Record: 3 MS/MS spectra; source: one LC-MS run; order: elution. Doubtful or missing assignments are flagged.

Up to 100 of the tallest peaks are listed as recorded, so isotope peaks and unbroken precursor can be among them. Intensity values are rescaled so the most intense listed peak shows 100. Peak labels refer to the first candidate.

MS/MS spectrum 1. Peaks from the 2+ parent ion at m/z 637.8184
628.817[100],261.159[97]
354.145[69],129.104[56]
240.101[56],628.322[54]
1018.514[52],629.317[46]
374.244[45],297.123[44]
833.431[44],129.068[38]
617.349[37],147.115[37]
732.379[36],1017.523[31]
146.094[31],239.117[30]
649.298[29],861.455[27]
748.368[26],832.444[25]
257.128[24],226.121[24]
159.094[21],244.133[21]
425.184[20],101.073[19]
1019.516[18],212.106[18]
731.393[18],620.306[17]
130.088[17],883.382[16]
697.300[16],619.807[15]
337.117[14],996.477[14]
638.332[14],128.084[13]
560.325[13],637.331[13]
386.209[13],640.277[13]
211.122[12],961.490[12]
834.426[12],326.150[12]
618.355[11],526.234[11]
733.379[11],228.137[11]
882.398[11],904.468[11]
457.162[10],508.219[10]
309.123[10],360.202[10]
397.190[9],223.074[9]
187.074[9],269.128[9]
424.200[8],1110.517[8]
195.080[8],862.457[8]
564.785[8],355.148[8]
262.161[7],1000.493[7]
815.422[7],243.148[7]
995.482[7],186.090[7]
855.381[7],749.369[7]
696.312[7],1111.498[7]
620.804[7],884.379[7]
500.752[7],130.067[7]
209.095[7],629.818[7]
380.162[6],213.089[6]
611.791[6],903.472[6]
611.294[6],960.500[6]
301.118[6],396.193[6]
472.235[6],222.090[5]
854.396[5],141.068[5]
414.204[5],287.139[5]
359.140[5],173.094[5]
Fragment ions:
| m/z | ion |
|---|---|
| 147.12 | y1 +K |
| 261.16 | y2 +N |
| 374.24 | y3 +L |
| 560.33 | y4 +W |
| 617.35 | y5 +G |
| 732.38 | y6 +N[Deamidated] |
| 833.43 | y7 +T |
| 904.47 | y8 +A |
| 961.49 | y9 +G |
| 1018.51 | y10 +G |
| 257.13 | b2 +QQ |
| 129.10 | y1-H2O |
| 130.09 | y1-NH3 |
| 243.15 | y2-H2O |
| 244.13 | y2-NH3 |
| 815.42 | y7-H2O |
| 1000.49 | y10-H2O |
| 500.75 | y10-H2O^2+ |
| 564.79 | y11-H2O^2+ |
| 239.12 | b2-H2O |
| 240.10 | b2-NH3 |
| 297.12 | b3-NH3 |
| 354.15 | b4-NH3 |
| 424.20 | b5-H2O |
| 425.18 | b5-NH3 |
| 526.23 | b6-NH3 |
| 640.28 | b7-H2O |
| 697.30 | b8-H2O |
| 883.38 | b9-H2O |
| 996.48 | b10-H2O |
| 1110.52 | b11-H2O |
| 1111.50 | b11-NH3 |
| 101.07 | a1 |
| 628.82 | parent-H2O^2+ |
| 129.07 | int. GA |
| 173.09 | int. AT |
| 186.09 | int. QG |
| 228.14 | int. LN |
| 287.14 | int. GGAT |
| 359.14 | int. N[Deamidated]GW |
| 159.09 | imm W |
| 262.16 | y2 iso1 |
| 355.15 | b4-NH3 iso1 |
| 618.36 | y5 iso1 |
| 629.32 | parent-H2O^2+ iso1 |
| 629.82 | parent-H2O^2+ iso2 |
| 733.38 | y6 iso1 |
| 884.38 | b9-H2O iso1 |
| 1019.52 | y10 iso1 |
Leading candidate: QQGGATN[Deamidated]GWLNK
Estimated probability: 0.98
Cleavages seen: 10 of 11 | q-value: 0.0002

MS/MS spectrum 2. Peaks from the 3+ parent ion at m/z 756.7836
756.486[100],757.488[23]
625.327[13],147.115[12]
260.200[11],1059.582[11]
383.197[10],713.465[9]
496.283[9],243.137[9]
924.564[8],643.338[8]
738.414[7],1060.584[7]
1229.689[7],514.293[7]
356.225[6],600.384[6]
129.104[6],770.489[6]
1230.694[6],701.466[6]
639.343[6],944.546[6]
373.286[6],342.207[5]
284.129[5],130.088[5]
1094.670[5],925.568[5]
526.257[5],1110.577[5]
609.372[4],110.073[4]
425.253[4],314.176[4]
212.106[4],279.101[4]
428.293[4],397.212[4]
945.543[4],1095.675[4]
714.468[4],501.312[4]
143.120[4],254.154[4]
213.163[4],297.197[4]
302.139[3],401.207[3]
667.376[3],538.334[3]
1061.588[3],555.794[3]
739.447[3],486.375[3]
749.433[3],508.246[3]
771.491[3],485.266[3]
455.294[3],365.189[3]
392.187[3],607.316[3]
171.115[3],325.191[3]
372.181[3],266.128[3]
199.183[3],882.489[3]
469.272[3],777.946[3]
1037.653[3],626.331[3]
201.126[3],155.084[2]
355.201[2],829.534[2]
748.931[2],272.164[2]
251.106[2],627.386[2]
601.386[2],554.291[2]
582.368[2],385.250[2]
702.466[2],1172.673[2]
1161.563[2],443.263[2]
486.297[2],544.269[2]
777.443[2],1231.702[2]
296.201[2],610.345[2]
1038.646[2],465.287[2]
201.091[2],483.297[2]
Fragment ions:
| m/z | ion |
|---|---|
| 147.12 | y1 +K |
| 260.20 | y2 +L |
| 373.29 | y3 +I |
| 486.38 | y4 +L |
| 701.47 | y6 +SQ |
| 944.55 | y8 +DQ |
| 1059.58 | y9 +D |
| 1172.67 | y10 +L |
| 1229.69 | y11 +G |
| 748.93 | y14^2+ +PGL |
| 777.44 | y15^2+ +G |
| 501.31 | b5 |
| 600.38 | b6 +V |
| 713.47 | b7 +I |
| 770.49 | b8 +G |
| 924.56 | b10 +PG |
| 1037.65 | b11 +L |
| 1094.67 | b12 +G |
| 129.10 | y1-H2O |
| 130.09 | y1-NH3 |
| 483.30 | b5-H2O |
| 582.37 | b6-H2O |
| 212.11 | int. GPG |
| 325.19 | int. IGPG |
| 601.39 | b6 iso1 |
| 702.47 | y6 iso1 |
| 714.47 | b7 iso1 |
| 749.43 | y14^2+ iso1 |
| 771.49 | b8 iso1 |
| 777.95 | y15^2+ iso1 |
| 925.57 | b10 iso1 |
| 945.54 | y8 iso1 |
| 1060.58 | y9 iso1 |
| 1061.59 | y9 iso2 |
| 1095.68 | b12 iso1 |
| 1230.69 | y11 iso1 |
| 1231.70 | y11 iso2 |
Leading candidate: KATTVVIGPGLGLDDQSQLILK picked at isotope +2
Estimated probability: 0.99
Cleavages seen: 14 of 21 | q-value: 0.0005 | Protein match: ADP-dependent (S)-NAD(P)H-hydrate dehydratase (nnrD, A0AAW8RDM8) | Species: Carnobacterium divergens

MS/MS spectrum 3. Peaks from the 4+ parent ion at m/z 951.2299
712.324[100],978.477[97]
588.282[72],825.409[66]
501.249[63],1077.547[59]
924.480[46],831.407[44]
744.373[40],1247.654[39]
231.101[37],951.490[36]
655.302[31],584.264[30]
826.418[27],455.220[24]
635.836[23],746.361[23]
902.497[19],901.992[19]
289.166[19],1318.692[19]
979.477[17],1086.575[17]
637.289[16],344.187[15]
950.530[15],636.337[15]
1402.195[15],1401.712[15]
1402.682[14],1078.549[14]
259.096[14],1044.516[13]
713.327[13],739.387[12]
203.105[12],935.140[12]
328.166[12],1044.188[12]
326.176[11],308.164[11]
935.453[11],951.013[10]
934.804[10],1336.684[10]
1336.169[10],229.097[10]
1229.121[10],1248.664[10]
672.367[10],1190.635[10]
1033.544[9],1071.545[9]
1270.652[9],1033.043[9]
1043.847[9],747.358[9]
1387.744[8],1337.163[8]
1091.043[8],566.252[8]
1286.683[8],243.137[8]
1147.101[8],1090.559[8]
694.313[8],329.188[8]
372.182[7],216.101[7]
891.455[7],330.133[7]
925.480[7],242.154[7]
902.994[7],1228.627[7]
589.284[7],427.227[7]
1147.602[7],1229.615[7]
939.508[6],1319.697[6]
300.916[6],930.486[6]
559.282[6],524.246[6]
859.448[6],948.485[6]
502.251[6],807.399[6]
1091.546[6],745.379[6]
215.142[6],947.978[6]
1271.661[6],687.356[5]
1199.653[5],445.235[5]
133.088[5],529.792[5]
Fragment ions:
| m/z | ion |
|---|---|
| 746.36 | y6 |
| 859.45 | y7 +L |
| 930.49 | y8 +A |
| 529.79 | y9^2+ +K |
| 1270.65 | y11 +PD |
| 635.84 | y11^2+ |
| 947.98 | y17^2+ |
| 1033.04 | y19^2+ +GL |
| 1090.56 | y20^2+ +D |
| 1147.10 | y21^2+ +L |
| 1228.63 | y22^2+ +Y |
| 1336.17 | y24^2+ +SQ |
| 1401.71 | y25^2+ +M |
| 934.80 | y25^3+ |
| 1043.85 | y28^3+ +NNV |
| 231.10 | b2 +TE |
| 344.19 | b3 +L |
| 445.24 | b4 +T |
| 559.28 | b5 +N |
| 672.37 | b6 +I |
| 502.25 | y4-H2O |
| 326.18 | b3-H2O |
| 427.23 | b4-H2O |
| 203.11 | a2 |
| 636.34 | y11^2+ iso1 |
| 747.36 | y6 iso1 |
| 935.14 | y25^3+ iso1 |
| 948.49 | y17^2+ iso1 |
| 1033.54 | y19^2+ iso1 |
| 1044.19 | y28^3+ iso1 |
| 1044.52 | y28^3+ iso2 |
| 1147.60 | y21^2+ iso1 |
| 1229.12 | y22^2+ iso1 |
| 1229.62 | y22^2+ iso2 |
| 1271.66 | y11 iso1 |
Leading candidate: TELTNINNVMSQYLDGLHTGTLDPDKALPEMNQK picked at isotope +1
Estimated probability: 0.65
Competing matches: TELTNINN[Deamidated]VMSQYLDGLHTGTLDPDKALPEMNQK (prob. 0.15); TELTNIN[Deamidated]NVMSQYLDGLHTGTLDPDKALPEMNQK (prob. 0.15)

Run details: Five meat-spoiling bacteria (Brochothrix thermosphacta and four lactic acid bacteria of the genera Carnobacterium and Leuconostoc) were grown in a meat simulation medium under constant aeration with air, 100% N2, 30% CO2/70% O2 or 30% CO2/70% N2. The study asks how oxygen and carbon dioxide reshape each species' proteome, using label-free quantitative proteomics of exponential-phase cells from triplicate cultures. The sample: material: bacterial cells; medium: meat simulation medium; time: exponential growth phase. Peptides were produced with trypsin as the protease. Instrument: Q Exactive HF-X (fragmentation by HCD).